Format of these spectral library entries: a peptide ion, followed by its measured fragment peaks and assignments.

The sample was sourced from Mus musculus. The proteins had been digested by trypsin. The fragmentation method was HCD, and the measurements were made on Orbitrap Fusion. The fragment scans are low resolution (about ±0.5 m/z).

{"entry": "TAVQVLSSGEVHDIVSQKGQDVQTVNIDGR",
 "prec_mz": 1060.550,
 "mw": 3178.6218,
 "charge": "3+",
 "mz_values": [1341.56, 1285.03, 1342.36, 1285.80, 1055.30, 1003.73, 1241.49, 964.92, 400.23, 1197.96, 1391.87, 232.09, 970.79, 499.31, 1391.05, 1056.14, 228.13, 1242.35, 173.05, 1028.65, 272.21, 1198.76, 823.22, 1301.66, 500.29, 1332.80, 574.39, 129.10, 928.03, 1104.84, 612.39, 1169.87, 1276.83, 903.64, 767.56, 774.54, 994.75, 1286.76, 986.79, 401.21, 1116.56, 482.34, 894.96, 471.27, 1105.67, 372.26, 613.54, 715.75, 1455.44, 594.34, 289.17, 145.11, 673.38, 327.20, 383.16, 481.30, 227.16, 768.54, 233.09, 884.57, 786.40, 382.22, 824.13, 674.29],
 "intensity_values": [100, 90, 90, 71, 60, 46, 39, 38, 35, 34, 33, 32, 29, 27, 27, 24, 23, 22, 22, 18, 18, 17, 17, 16, 15, 14, 12, 12, 12, 11, 11, 11, 11, 11, 10, 10, 10, 10, 10, 9, 9, 9, 9, 9, 9, 8, 8, 8, 8, 7, 7, 7, 7, 7, 7, 7, 7, 6, 6, 6, 6, 6, 6, 6],
 "ion": ["y25²⁺", "y24²⁺", "", "", "y19²⁺", "", "y23²⁺", "", "b4", "y22²⁺", "", "y2", "", "b5", "y26²⁺", "", "", "", "b2", "", "b3", "", "y15²⁺", "y12", "", "", "y5", "", "", "y20²⁺", "b6", "", "", "", "", "y7", "", "", "y18²⁺", "b4 iso1", "y10", "b5-NH3", "", "a5", "", "a4", "", "", "", "b6-H2O", "", "a2", "y6", "", "b4-NH3", "b5-H2O", "", "", "", "y8-H2O", "b8", "b4-H2O", "", ""]}
Assignment confidence: near certain

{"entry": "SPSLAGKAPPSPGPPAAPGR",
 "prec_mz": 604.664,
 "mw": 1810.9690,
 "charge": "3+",
 "mz_values": [333.20, 550.98, 201.13, 568.39, 982.51, 706.55, 410.44, 333.86, 618.41, 819.50, 755.03, 714.61, 722.46, 665.37, 406.66, 895.46, 1100.60, 712.53, 569.42, 358.44, 185.09, 284.82, 157.13, 254.13, 272.11, 808.46, 229.10, 820.48, 993.60, 814.80, 129.13, 707.53, 1101.58, 309.87, 803.59, 574.46, 964.53, 551.86, 658.16, 678.80, 1147.56, 906.51, 1003.58, 510.36, 457.56, 367.23, 455.54, 329.17, 471.27, 175.12, 473.87, 155.11, 994.54, 136.08, 1148.62, 1146.58, 298.19, 1102.59, 907.55, 1004.63, 1041.65, 1035.67, 1049.56, 1063.57],
 "intensity_values": [100, 83, 81, 71, 68, 62, 57, 45, 42, 40, 39, 33, 32, 31, 31, 30, 29, 29, 29, 28, 28, 25, 25, 24, 23, 23, 23, 23, 22, 22, 22, 21, 20, 20, 19, 19, 18, 17, 17, 16, 15, 15, 14, 14, 14, 14, 13, 13, 13, 13, 13, 11, 11, 11, 10, 9, 9, 8, 8, 8, 4, 4, 4, 3],
 "ion": ["y7²⁺", "y12²⁺", "", "y6", "", "", "y9²⁺", "", "", "y9", "", "y16²⁺", "y8", "y7", "", "", "y12", "b8", "y6 iso1", "", "b2", "y6²⁺", "a2 or y1-H2O", "b3-H2O", "b3", "", "", "y9 iso1", "b11", "y18²⁺", "", "", "y12 iso1", "", "", "b13²⁺", "", "", "", "y15²⁺", "b13", "y10 or b10", "y11", "", "", "b4-H2O", "", "y3", "y5", "y1", "", "", "b11 iso1", "", "b13 iso1", "", "", "", "", "y11 iso1", "", "", "", ""]}
Assignment confidence: near certain

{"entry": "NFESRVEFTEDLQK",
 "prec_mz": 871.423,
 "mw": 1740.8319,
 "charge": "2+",
 "mz_values": [862.82, 738.51, 129.09, 742.80, 853.54, 1354.66, 954.46, 879.50, 1113.52, 984.28, 147.10, 955.61, 175.12, 272.17, 1114.43, 683.66, 930.30, 1096.70, 258.19, 244.18, 791.55, 1056.36, 737.41, 1355.64, 615.31, 676.53, 388.28, 985.23, 1052.28, 275.19, 962.71, 739.40, 1086.69, 509.35, 130.12, 733.50, 1093.64, 1170.75, 1009.37, 159.07, 136.16, 636.42, 496.31, 358.17, 1239.56, 585.35, 584.44, 610.51, 637.44, 341.24, 1194.74, 403.22, 1254.64, 201.15, 594.27, 273.09, 357.20, 1160.77, 410.23, 1255.65, 1105.65, 515.29, 385.25, 551.23],
 "intensity_values": [100, 97, 81, 59, 51, 50, 49, 47, 43, 37, 37, 35, 34, 32, 31, 31, 31, 31, 31, 30, 30, 30, 30, 29, 29, 29, 28, 28, 27, 27, 27, 26, 26, 25, 25, 25, 25, 24, 24, 24, 23, 22, 22, 22, 21, 21, 20, 20, 20, 20, 20, 19, 19, 19, 18, 18, 18, 17, 17, 17, 17, 17, 17, 17],
 "ion": ["precursor-H2O²⁺", "", "y1-H2O", "", "", "b11", "", "", "", "", "y1", "", "", "", "", "", "", "", "", "b2-H2O", "", "", "", "b11 iso1", "y5-NH3", "y11²⁺", "y3", "", "", "y2", "", "", "", "", "", "y6 or b6", "b9-NH3", "", "b8 or y8", "", "", "", "", "", "b10", "", "", "", "", "", "", "", "", "", "", "", "", "", "", "", "", "", "", ""]}
Assignment confidence: near certain

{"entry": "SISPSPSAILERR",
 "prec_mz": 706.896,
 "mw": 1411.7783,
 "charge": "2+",
 "mz_values": [600.03, 607.01, 563.48, 173.14, 201.15, 471.51, 175.11, 692.14, 331.21, 554.89, 924.54, 598.55, 698.47, 697.82, 514.76, 185.05, 1125.67, 242.17, 462.78, 288.20, 1043.60, 1108.62, 577.54, 941.53, 272.10, 1011.54, 1238.72, 157.13, 1195.70, 129.09, 441.23, 1256.72, 925.45, 506.36, 1126.68, 1257.69, 1109.59, 951.59, 663.48, 1212.66, 894.46, 1082.62, 254.19, 881.58, 1044.58, 767.44, 243.08, 130.08, 1028.56, 400.93, 332.22, 942.59, 313.24, 1239.70, 900.42, 1213.64, 369.24, 1154.60, 785.43, 827.43, 497.43, 1083.60, 828.47, 757.47],
 "intensity_values": [100, 91, 91, 46, 33, 32, 32, 29, 28, 28, 26, 26, 23, 23, 21, 21, 18, 18, 17, 17, 16, 16, 14, 13, 12, 12, 12, 11, 11, 11, 11, 10, 10, 9, 8, 8, 8, 8, 8, 8, 7, 7, 7, 7, 7, 7, 7, 6, 6, 6, 6, 6, 6, 6, 6, 6, 6, 6, 5, 5, 5, 5, 5, 4],
 "ion": ["", "y11²⁺", "y10²⁺", "a2", "b2", "y8²⁺", "y1", "", "y2", "", "y8-NH3", "", "", "precursor-H2O²⁺", "y9²⁺", "", "y10", "", "", "b3", "", "y10-NH3", "", "y8", "", "y9-NH3", "b12", "y1-H2O", "y11-NH3", "", "", "", "y8-NH3 iso1", "", "y10 iso1", "", "y10-NH3 iso1", "", "y12²⁺", "y11", "", "b11", "", "", "", "", "", "", "y9", "", "", "y8 iso1", "y2-H2O", "b12 iso1", "", "y11 iso1", "", "", "", "y7-NH3", "", "b11 iso1", "", "y6"]}
Assignment confidence: near certain